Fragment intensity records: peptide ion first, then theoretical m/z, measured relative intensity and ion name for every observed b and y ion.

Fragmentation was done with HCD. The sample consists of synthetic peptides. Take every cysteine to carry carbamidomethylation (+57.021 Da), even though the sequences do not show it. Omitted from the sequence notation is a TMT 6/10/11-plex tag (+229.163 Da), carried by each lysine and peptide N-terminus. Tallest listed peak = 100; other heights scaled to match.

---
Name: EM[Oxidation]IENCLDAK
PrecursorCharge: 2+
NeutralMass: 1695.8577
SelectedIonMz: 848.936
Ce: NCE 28
mass: [359.213, 376.276, 447.313, 506.248, 562.340, 949.497, 1078.540, 1250.559]
RelativeIntensity: [23, 15, 100, 8, 8, 15, 8, 15]
annotation: ["b1", "y1", "y2", "b2", "y3", "y6", "y7", "b8"]

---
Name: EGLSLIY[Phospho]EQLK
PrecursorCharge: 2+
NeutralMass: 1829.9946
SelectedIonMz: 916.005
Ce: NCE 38
mass: [359.213, 376.276, 416.234, 489.360, 529.318, 616.350, 617.418, 729.434, 746.461, 842.518, 989.491, 1085.548, 1102.575, 1214.591, 1302.691, 1342.649, 1455.733, 1472.796]
RelativeIntensity: [37, 100, 24, 30, 36, 43, 18, 39, 17, 35, 18, 10, 8, 10, 10, 11, 5, 6]
annotation: ["b1", "y1", "b2", "y2", "b3", "b4", "y3", "b5", "y4", "b6", "y5", "b7", "y6", "b8", "y8", "b9", "b10", "y10"]

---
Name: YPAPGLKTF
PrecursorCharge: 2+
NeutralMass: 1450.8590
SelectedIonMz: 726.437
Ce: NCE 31
mass: [393.234, 446.279, 481.797, 490.286, 530.324, 561.323, 593.373, 624.392, 643.897, 715.398, 737.476, 794.497, 828.482, 891.550, 962.587, 1059.640]
RelativeIntensity: [63, 11, 1, 4, 6, 16, 9, 7, 10, 2, 3, 5, 3, 51, 9, 100]
annotation: ["b1", "y6++", "y7++", "b2", "y8++", "b3", "b7++", "y3", "b8++", "b5", "y4", "y5", "b6", "y6", "y7", "y8"]

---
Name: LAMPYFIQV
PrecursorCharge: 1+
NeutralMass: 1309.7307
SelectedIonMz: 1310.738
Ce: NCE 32
mass: [246.145, 343.254, 359.229, 414.291, 545.332, 642.385, 766.413, 805.448, 952.516, 1065.600]
RelativeIntensity: [3, 34, 2, 94, 100, 6, 4, 19, 16, 6]
annotation: ["y2", "b1", "y3", "b2", "b3", "b4", "y6", "b5", "b6", "b7"]

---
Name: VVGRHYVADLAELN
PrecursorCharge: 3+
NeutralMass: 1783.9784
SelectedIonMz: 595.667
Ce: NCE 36
mass: [133.061, 246.145, 329.239, 389.748, 428.307, 471.280, 520.814, 556.332, 613.846, 641.430, 670.388, 705.906, 770.428, 826.970]
RelativeIntensity: [40, 11, 4, 1, 1, 4, 5, 6, 100, 1, 43, 49, 53, 2]
annotation: ["y1", "y2", "b1", "b5++", "b2", "b6++", "b7++", "b8++", "b9++", "b4", "b10++", "b11++", "b12++", "b13++"]

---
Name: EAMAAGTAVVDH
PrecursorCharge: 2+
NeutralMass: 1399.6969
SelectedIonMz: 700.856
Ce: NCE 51
mass: [156.077, 271.104, 359.213, 370.172, 430.250, 561.290, 632.328, 703.365, 760.386, 861.434]
RelativeIntensity: [100, 24, 59, 2, 73, 75, 67, 24, 26, 6]
annotation: ["y1", "y2", "b1", "y3", "b2", "b3", "b4", "b5", "b6", "b7"]

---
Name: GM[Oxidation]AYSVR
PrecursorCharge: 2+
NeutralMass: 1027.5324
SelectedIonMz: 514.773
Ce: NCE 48
mass: [175.119, 274.187, 287.192, 361.219, 434.227, 505.264, 524.283, 595.320, 668.328, 755.360]
RelativeIntensity: [100, 16, 15, 8, 7, 8, 7, 28, 2, 1]
annotation: ["y1", "y2", "b1", "y3", "b2", "b3", "y4", "y5", "b4", "b5"]

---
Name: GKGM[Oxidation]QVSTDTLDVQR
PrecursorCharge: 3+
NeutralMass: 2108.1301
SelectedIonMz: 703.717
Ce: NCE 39
mass: [175.119, 287.192, 303.178, 322.728, 351.239, 402.246, 424.757, 488.786, 517.273, 538.320, 581.836, 630.357, 632.360, 689.874, 701.471, 731.405, 740.398, 846.432, 854.453, 903.987, 947.479, 1034.511, 1133.580, 1261.638]
RelativeIntensity: [52, 4, 7, 4, 6, 100, 5, 13, 7, 9, 4, 6, 1, 12, 2, 37, 5, 10, 8, 1, 8, 16, 4, 2]
annotation: ["y1", "b1", "y2", "b2++", "b3++", "y3", "b4++", "b5++", "y4", "b6++", "b7++", "y5", "b8++", "b9++", "b3", "y6", "b10++", "y7", "b12++", "b13++", "y8", "y9", "y10", "y11"]

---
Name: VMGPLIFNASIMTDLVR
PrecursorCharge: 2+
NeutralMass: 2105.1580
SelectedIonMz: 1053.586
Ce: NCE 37
mass: [175.119, 274.187, 329.239, 387.271, 460.279, 502.298, 517.301, 603.346, 614.353, 727.437, 734.387, 840.521, 847.471, 934.503, 987.590, 1005.540, 1101.633, 1119.583, 1172.670, 1259.702, 1266.651, 1372.786, 1379.735, 1492.819, 1503.827, 1589.872, 1646.893, 1719.901, 1777.934, 1932.054]
RelativeIntensity: [46, 7, 100, 83, 58, 8, 42, 6, 8, 55, 9, 52, 6, 12, 15, 14, 12, 19, 9, 10, 45, 3, 19, 6, 1, 24, 34, 4, 34, 3]
annotation: ["y1", "y2", "b1", "y3", "b2", "y4", "b3", "y5", "b4", "b5", "y6", "b6", "y7", "y8", "b7", "y9", "b8", "y10", "b9", "b10", "y11", "b11", "y12", "y13", "b12", "y14", "y15", "b14", "y16", "b16"]